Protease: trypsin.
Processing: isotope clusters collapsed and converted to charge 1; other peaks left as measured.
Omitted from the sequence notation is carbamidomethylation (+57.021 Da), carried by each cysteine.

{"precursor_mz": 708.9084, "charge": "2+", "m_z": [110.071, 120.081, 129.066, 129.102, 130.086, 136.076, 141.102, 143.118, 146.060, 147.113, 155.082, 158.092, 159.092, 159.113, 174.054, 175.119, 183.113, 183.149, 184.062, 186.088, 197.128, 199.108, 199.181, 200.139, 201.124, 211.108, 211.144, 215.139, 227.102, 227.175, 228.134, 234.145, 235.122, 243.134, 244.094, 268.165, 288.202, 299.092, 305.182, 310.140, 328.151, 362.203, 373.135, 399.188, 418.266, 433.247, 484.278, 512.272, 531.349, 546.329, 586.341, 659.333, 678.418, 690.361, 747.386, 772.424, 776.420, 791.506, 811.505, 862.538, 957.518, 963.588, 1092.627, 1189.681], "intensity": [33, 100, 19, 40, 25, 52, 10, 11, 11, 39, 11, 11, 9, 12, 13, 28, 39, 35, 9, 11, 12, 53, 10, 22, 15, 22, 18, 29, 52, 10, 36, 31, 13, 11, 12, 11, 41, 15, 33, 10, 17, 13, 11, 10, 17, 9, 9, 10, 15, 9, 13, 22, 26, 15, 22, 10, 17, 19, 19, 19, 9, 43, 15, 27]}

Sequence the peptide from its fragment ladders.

Neutral mass 1415.802 Da (precursor m/z 708.9084, 2+).

y ions in order from the C-terminus, measured from water plus a proton (19.018):
y1 147.113: +128.095 = K
y2 234.145: +87.032 = S
y3 305.182: +71.037 = A
y4 418.266: +113.084 = L/I
y5 531.349: +113.083 = L/I
y6 678.418: +147.069 = F
y7 791.506: +113.088 = L/I
y8 862.538: +71.032 = A
y9 963.588: +101.050 = T
y10 1092.627: +129.039 = E
y11 1189.681: +97.054 = P
From the final y ion to the full peptide (MH+): 227.13 = possibly A + R, or L/I + N, or Q + V

Partial sequence: <227.13>PETALFLLASK. Each L may be isoleucine.

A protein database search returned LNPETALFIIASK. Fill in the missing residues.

227.13: LN, 227.127 by calculation
The whole peptide comes to 1415.802 Da, against 1415.802 measured.

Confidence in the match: 0.99
Fragment matches: 120.081 [imm(F)] | 129.102 [y1-H2O] | 130.086 [y1-NH3] | 147.113 [y1] | 200.139 [a2] | 211.108 [b2-NH3] | 228.134 [b2] | 234.145 [y2] | 305.182 [y3] | 310.140 [internal PET-H2O] | 328.151 [internal PET] | 399.188 [internal PETA] | 418.266 [y4] | 433.247 [internal TALF] | 512.272 [internal PETAL] | 531.349 [y5] | 586.341 [y11-H2O++] | 678.418 [y6] | 791.506 [y7] | 862.538 [y8] | 963.588 [y9] | 1092.627 [y10] | 1189.681 [y11]